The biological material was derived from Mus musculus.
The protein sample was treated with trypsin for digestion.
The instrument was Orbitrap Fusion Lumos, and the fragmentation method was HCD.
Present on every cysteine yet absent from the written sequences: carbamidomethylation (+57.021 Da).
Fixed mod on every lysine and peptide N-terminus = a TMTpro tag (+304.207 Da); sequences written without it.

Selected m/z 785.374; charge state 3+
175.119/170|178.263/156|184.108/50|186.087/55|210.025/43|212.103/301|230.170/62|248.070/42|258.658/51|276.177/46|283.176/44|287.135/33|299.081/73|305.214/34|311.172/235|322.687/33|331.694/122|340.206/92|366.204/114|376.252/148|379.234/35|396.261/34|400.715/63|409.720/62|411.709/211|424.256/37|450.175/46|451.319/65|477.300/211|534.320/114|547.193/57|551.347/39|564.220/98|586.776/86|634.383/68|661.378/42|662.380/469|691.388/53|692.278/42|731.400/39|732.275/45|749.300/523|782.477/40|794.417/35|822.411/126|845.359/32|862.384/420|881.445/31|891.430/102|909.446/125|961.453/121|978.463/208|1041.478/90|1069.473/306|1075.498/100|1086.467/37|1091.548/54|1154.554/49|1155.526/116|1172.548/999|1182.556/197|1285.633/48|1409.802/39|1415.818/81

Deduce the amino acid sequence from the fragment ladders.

At charge 3+, a precursor m/z of 785.374 gives a neutral mass of 2353.100 Da.

In the y series, reading runs from the C-terminus and begins at water plus a proton (19.018):
y1 175.119: +156.101 = R
y3 450.175: +275.056 = a gap that fits C(+57.02) + D (order open)
y4 564.220: +114.045 = N
y5 692.278: +128.058 = Q
y6 749.300: +57.022 = G
y7 862.384: +113.084 = L/I
y8 961.453: +99.069 = V
y9 1075.498: +114.045 = N
y10 1172.548: +97.050 = P
y11 1285.633: +113.085 = L/I
What is left from the last y ion to MH+: 1068.47 = residues left unassigned

From the N-terminus, the b series, with one proton (1.007) as its origin:
b1 376.252: +375.245 = A with the terminal +304.21
b2 477.300: +101.048 = T
b3 534.320: +57.020 = G
b4 662.380: +128.060 = Q
b5 822.411: +160.031 = C(+57.02)
b6 909.446: +87.035 = S
b7 1069.473: +160.027 = C(+57.02)
b8 1182.556: +113.083 = L/I

These steps get as far as ATGQCSCLPNVLGQN[275.056]R, leaving the gaps open. L stands for leucine or isoleucine, which have the same mass.

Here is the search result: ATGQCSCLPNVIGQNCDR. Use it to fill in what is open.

275.056: C[Carbamidomethyl]D, 275.058 by calculation
Peptide mass: 2353.090 Da (calculated).

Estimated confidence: very strong, 99%
Annotated peaks: 175.119 y1+, 450.175 y3+, 564.220 y4+, 692.278 y5+, 749.300 y6+, 862.384 y7+, 961.453 y8+, 1075.498 y9+, 1172.548 y10+, 586.776 y10++, 1285.633 y11+, 376.252 b1+, 477.300 b2+, 534.320 b3+, 662.380 b4+, 822.411 b5+, 909.446 b6+, 1069.473 b7+, 1182.556 b8+, 547.193 y4-NH3+, 732.275 y6-NH3+, 845.359 y7-NH3+, 1155.526 y10-NH3+, 891.430 b6-H2O+, 634.383 a4+, 794.417 a5+, 881.445 a6+, 1041.478 a7+, 184.108 internal PN-CO, 186.087 internal GQ, 212.103 internal PN, 248.070 internal CS, 287.135 internal TGQ, 311.172 internal PNV, 424.256 internal LPNV, 305.214 cleaved tag